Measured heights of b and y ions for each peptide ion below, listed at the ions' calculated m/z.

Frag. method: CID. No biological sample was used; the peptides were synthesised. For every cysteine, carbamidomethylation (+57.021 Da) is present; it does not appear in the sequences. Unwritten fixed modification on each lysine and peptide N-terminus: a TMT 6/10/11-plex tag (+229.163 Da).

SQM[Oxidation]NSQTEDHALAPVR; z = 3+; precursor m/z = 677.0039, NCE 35
555.3613 <100> <y5>
626.3984 <89> <y6>
794.3672 <78> <b12(2+)>
829.8857 <78> <b13(2+)>
702.3066 <67> <b10(2+)>
442.2773 <56> <y4>
737.8251 <56> <b11(2+)>
371.2401 <44> <y3>
706.3391 <44> <b4>
382.2323 <33> <y7(2+)>
662.3362 <33> <y12(2+)>
878.4843 <33> <y8>
927.9463 <33> <b15(2+)>
592.2962 <22> <b3>
763.4573 <22> <y7>
921.4297 <22> <b6>
1007.5269 <22> <y9>
1266.5470 <22> <b9>
439.7458 <11> <y8(2+)>
554.7909 <11> <y10(2+)>
1108.5746 <11> <y10>

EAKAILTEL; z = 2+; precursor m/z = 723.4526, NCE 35
657.9053 <100> <b8(2+)>
542.8602 <56> <b6(2+)>
486.3181 <52> <b5(2+)>
593.3840 <29> <b7(2+)>
430.2499 <25> <b2>
971.6290 <8> <b5>
858.5449 <5> <b4>
1084.7130 <5> <b6>
1087.6924 <5> <y8>
359.2128 <4> <b1>
787.5078 <3> <b3>
544.3499 <2> <y8(2+)>
659.3974 <2> <y6>
1016.6553 <2> <y7>
1185.7607 <1> <b7>

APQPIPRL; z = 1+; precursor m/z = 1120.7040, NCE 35
736.4555 <100> <b5>
989.6094 <49> <b7>
526.3187 <48> <b3>
820.5040 <30> <y7>
595.3926 <20> <y5>
623.3714 <12> <b4>
498.3398 <10> <y4>
385.2558 <5> <y3>
398.2601 <3> <b2>
833.5082 <2> <b6>